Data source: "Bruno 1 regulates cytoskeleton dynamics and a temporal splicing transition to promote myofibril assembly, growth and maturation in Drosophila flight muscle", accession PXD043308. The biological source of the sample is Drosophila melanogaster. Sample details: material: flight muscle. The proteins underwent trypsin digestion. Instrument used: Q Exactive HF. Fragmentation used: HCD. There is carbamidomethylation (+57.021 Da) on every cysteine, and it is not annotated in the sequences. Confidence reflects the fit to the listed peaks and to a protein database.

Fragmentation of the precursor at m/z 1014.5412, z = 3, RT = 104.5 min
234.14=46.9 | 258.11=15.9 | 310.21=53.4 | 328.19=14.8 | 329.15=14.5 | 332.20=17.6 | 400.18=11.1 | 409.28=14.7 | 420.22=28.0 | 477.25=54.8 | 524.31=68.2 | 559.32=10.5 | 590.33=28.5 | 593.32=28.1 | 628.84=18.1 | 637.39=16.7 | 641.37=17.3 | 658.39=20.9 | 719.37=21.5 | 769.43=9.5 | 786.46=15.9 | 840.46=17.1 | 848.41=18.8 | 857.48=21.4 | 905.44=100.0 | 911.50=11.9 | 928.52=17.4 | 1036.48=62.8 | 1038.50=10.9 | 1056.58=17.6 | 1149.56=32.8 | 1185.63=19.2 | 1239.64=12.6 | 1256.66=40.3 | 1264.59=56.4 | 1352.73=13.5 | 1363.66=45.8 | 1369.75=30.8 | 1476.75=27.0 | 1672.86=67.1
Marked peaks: 234.14 [y2], 258.11 [internal-QE], 310.21 [internal-LPV], 328.19 [internal-IVD], 329.15 [internal-AQE], 332.20 [b3], 400.18 [internal-AAQE], 409.28 [internal-PVIV], 420.22 [y3], 477.25 [y4], 524.31 [internal-PVIVD], 559.32 [b5], 590.33 [y5], 637.39 [internal-PVIVDI], 641.37 [b6-NH3], 658.39 [b6], 719.37 [y6], 769.43 [b7-NH3], 786.46 [b7], 840.46 [b8-NH3], 848.41 [y7], 857.48 [b8], 905.44 [y8], 911.50 [b9-NH3], 928.52 [b9], 1036.48 [y9], 1056.58 [b10], 1149.56 [y10], 1185.63 [b11], 1239.64 [b12-NH3], 1256.66 [b12], 1264.59 [y11], 1352.73 [b13-NH3], 1363.66 [y12], 1369.75 [b13], 1476.75 [y13], 1672.86 [y15]
Leading candidate: LAFLNVQAAQEALPVIVDIMGEELGWSK 99%
Modifications: none; Calculated mass: 3040.5943 Da; Precursor mass error: +2.4 ppm; Share of listed intensity explained: 95%; Source protein: Glycerol-3-phosphate dehydrogenase (Gpo1, Q7K569); Location: 553-580; Taxon: Drosophila melanogaster; Measured neutral mass: 3040.602 Da; Residues the ladder does not order: L1-F3, L4-N5, P14-V15, S27-K28